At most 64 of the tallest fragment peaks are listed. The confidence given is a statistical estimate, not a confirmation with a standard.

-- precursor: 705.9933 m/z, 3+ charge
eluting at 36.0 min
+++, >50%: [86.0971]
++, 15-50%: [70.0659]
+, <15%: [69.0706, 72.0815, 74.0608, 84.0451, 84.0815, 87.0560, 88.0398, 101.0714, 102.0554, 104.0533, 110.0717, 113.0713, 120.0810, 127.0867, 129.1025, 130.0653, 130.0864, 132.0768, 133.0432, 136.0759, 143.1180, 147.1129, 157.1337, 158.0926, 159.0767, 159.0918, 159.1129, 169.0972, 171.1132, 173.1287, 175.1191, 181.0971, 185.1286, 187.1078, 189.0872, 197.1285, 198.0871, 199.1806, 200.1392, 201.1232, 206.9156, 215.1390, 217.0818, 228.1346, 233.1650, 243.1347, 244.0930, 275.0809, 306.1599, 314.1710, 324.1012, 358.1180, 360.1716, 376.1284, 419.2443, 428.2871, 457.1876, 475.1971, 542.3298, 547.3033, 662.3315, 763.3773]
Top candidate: NC(cam)TVYC(cam)GGIASGLTDQLMR [99%]
Modified residues: carbamidomethylation on C2 and carbamidomethylation on C6 | Elemental formula: C86H142N26O30S3 | Explained intensity: 67% | Backbone bonds with an ion: 9 of 18 | Source protein: Nucleolysin TIAR (Tial1, P70318) | Observed mass: 2114.958 Da
Fragment ions:
86.0971,L/I immonium
72.0815,V immonium
136.0759,Y immonium
275.0809,b2
175.1191,y1
547.3033,y4
763.3773,y6
157.1337,int. IA-CO
143.1180,int. GI-CO
84.0451,Q-NH3 immonium
358.1180,b3-H2O
101.0714,Q immonium
215.1390,int. LT
185.1286,int. IA
457.1876,b4-H2O
133.0432,C(cam) immonium
74.0608,T immonium
662.3315,y5
306.1599,y2
173.1287,int. TV-CO
201.1232,int. TV
87.0560,a1
197.1285,int. LT-H2O
171.1132,int. GI
419.2443,y3
88.0398,D immonium
217.0818,int. TD
475.1971,b4
376.1284,b3
244.0930,int. DQ
324.1012,int. YC(cam)
104.0533,M immonium
159.0767,int. AS
189.0872,int. TD-CO
228.1346,int. GGI
158.0926,y1-NH3

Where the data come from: The analysed material came from Mus musculus. The study asks how the NLRP3 inflammasome is regulated, focusing on tyrosine phosphorylation of NLRP3 by the Src family kinase Lyn after inflammasome stimulation. Mass spectrometry was used to map phosphorylation sites on NLRP3, identifying Tyr918. Only one run is deposited, apparently from ATP-stimulated material. The sample was digested using trypsin. Measured on Q Exactive HF.